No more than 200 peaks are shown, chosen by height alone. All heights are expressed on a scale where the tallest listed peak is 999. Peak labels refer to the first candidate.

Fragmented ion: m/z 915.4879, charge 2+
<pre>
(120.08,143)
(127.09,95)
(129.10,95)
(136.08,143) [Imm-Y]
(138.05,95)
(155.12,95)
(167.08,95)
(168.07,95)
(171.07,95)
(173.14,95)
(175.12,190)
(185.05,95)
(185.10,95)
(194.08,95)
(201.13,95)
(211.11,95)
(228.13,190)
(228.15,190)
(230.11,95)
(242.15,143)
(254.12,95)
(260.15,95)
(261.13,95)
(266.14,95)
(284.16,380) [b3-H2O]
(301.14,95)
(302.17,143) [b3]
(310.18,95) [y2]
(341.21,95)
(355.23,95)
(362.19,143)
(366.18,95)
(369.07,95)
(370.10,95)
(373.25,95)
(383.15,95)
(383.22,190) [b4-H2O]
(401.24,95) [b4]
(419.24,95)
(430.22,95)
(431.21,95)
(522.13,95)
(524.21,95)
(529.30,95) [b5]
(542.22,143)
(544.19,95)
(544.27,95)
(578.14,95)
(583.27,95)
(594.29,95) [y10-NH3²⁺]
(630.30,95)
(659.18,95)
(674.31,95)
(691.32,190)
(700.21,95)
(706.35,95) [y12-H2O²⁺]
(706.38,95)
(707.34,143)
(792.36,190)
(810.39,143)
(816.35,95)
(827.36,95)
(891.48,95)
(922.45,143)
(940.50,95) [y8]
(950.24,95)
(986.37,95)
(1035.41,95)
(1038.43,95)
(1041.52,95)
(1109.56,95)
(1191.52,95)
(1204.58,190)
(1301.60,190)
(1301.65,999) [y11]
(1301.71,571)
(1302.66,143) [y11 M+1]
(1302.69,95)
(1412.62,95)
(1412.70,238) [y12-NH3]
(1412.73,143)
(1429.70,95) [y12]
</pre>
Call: ISTVQPYTSLETSIYK
Estimated confidence: 90%
Calculated monoisotopic mass: 1828.9458 Da; Precursor mass error: +8.4 ppm; Matched intensity: 27%; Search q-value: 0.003; Precursor neutral mass: 1828.961 Da; Order not shown by the fragments: I1-T3, P6-T8, S9-I14, Y15-K16

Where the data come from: Material from Cannabis sativa was analysed. Sample conditions: material: hypocotyl; treatment: cadmium + silicon. Digested with trypsin. Instrument and fragmentation method: TripleTOF 6600, CID.